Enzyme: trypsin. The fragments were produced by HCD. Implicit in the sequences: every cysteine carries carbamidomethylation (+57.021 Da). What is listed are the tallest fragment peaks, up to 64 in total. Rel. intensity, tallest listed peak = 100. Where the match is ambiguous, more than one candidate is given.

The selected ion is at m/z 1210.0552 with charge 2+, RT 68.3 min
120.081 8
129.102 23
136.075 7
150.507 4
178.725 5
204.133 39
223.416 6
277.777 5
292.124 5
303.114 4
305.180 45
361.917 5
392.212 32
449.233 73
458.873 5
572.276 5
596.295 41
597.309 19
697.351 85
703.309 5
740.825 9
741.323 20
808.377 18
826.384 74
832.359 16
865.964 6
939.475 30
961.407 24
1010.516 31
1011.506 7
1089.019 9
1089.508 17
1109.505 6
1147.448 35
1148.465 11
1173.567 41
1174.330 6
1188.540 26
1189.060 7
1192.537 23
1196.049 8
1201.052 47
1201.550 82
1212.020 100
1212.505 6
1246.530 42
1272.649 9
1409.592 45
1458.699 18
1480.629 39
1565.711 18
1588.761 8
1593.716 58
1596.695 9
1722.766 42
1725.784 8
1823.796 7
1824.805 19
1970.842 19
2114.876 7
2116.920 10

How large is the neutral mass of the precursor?
The calculation (m/z − 1.00728) × 2 returns 2418.096 Da.

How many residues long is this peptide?
It has 23 residues.

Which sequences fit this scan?
GGEATRMEEGEVYAIETFGSTGK, 99%

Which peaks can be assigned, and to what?
imm. F = 120.081, y1-H2O+ = 129.102, imm. Y = 136.075, y2+ = 204.133, y3+ = 305.180, y4+ = 392.212, y5+ = 449.233, b6+ = 572.276, y6+ = 596.295, y7+ = 697.351, b7+ = 703.309, b14++ = 740.825, y8-H2O+ = 808.377, y8+ = 826.384, b8+ = 832.359, y9+ = 939.475, b9+ = 961.407, y10+ = 1010.516, b11+ = 1147.448, y11+ = 1173.567, precursor-H2O++ = 1201.052, precursor-NH3++ = 1201.550, b12+ = 1246.530, y12+ = 1272.649, b13+ = 1409.592, y14+ = 1458.699, b14+ = 1480.629, a15+ = 1565.711, b15+ = 1593.716, b16+ = 1722.766, b17+ = 1823.796, b18+ = 1970.842

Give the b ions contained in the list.
b6, b7, b8, b9, b11, b12, b13, b14, b15, b16, b17 and b18.

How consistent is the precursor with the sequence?
Error in ppm: -2.1 (calculated m/z 1210.0577).